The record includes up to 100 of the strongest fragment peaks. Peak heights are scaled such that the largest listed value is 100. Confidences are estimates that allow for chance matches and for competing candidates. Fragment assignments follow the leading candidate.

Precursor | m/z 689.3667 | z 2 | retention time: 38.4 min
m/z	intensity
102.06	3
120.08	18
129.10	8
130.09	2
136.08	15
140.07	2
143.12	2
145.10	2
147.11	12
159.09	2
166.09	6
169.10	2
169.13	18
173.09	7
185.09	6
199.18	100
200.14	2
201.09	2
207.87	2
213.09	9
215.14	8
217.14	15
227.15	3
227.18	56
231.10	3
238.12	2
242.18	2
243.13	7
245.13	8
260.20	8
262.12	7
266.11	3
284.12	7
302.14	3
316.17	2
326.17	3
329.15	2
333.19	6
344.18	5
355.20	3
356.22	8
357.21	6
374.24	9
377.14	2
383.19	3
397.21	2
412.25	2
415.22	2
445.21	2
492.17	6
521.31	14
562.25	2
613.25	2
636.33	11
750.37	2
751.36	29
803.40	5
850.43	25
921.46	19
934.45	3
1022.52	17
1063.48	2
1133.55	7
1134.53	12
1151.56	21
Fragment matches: y1 +K (147.11); y2 +I (260.20); y3 +N (374.24); y4 +F (521.31); y5 +D (636.33); y6 +D (751.36); y7 +V (850.43); y8 +A (921.46); y9 +T (1022.52); y10 +E (1151.56); b2 +LL (227.18); b3 +E (356.22); y1-H2O (129.10); y1-NH3 (130.09); y3-NH3 (357.21); y10-H2O (1133.55); y10-NH3 (1134.53); a2 (199.18); internal TA-CO (145.10); internal TA (173.09); internal ET-H2O (213.09); internal LE-CO (215.14); internal ET (231.10); internal LE (243.13); internal FN (262.12); internal ETA-H2O (284.12); internal ETA (302.14); internal LET-H2O (326.17); internal LET (344.18); internal DFN (377.14); internal LETA (415.22); internal DDFN (492.17); Imm-E (102.06); Imm-F (120.08)
Best hit: LLETAVDDFNIK
Conf.: 0.99
Chemical formula: C62H100N14O21
Theoretical neutral mass: 1376.7187 Da
Cleavages seen: 10 of 11
From protein: NAD-dependent epimerase/dehydratase family protein (A6E75_09010, A0A2T9Q355)
Position in protein: 18-29
Species: Salmonella enterica
Order not fixed by the main ion series: none

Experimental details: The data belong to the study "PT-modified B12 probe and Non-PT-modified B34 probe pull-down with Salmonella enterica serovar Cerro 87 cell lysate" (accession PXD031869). Sample origin: Salmonella enterica subsp. enterica serovar Cerro. Pull-down of proteins from Salmonella enterica serovar Cerro 87 lysate using biotinylated DNA probes with or without phosphorothioate (PT) modification. The design compares proteins bound to the PT-modified probe (B12) with those bound to the non-PT probe (B34), which has the same sequence. The sample: strain: Cerro 87; material: cell lysate pull-down; medium: LB; treatment: PT-modified DNA probe B12 pull-down. Digestion was done with trypsin. For these measurements the instrument was Q Exactive.